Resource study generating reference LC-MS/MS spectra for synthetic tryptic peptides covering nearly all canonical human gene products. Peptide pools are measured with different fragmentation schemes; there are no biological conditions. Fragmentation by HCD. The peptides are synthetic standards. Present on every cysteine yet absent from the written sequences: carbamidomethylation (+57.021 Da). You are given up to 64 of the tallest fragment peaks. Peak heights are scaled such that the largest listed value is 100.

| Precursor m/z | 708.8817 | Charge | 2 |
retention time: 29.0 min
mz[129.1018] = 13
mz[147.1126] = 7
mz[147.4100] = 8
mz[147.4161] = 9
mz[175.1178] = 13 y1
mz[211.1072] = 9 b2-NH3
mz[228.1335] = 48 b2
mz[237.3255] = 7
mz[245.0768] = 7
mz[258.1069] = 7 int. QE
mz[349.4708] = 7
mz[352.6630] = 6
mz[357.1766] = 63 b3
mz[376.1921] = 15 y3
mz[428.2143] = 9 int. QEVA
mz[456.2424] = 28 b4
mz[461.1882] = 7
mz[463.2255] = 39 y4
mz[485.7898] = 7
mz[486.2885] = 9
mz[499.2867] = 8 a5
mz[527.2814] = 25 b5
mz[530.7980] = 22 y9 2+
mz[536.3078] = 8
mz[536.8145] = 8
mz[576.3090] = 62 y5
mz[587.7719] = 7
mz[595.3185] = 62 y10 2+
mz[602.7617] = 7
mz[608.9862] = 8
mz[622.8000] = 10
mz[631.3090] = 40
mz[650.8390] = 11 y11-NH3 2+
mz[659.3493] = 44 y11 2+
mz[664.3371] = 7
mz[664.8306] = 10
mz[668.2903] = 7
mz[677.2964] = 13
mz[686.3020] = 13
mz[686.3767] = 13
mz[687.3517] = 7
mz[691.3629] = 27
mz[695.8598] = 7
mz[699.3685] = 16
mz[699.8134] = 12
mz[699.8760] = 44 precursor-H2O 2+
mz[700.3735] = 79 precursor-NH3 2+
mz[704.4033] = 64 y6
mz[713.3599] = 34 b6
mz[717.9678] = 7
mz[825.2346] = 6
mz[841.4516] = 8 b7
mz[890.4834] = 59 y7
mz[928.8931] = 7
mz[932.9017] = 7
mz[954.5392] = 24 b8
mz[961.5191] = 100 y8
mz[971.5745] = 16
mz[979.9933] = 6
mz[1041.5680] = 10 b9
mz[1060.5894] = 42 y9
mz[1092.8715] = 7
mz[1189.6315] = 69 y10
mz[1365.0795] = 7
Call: VQEVAWKLSSNR
Posterior probability: 0.99
Modifications: none
Elemental formula: C62H101N19O19
Monoisotopic mass: 1415.7521 Da
Measured neutral mass: 1415.749 Da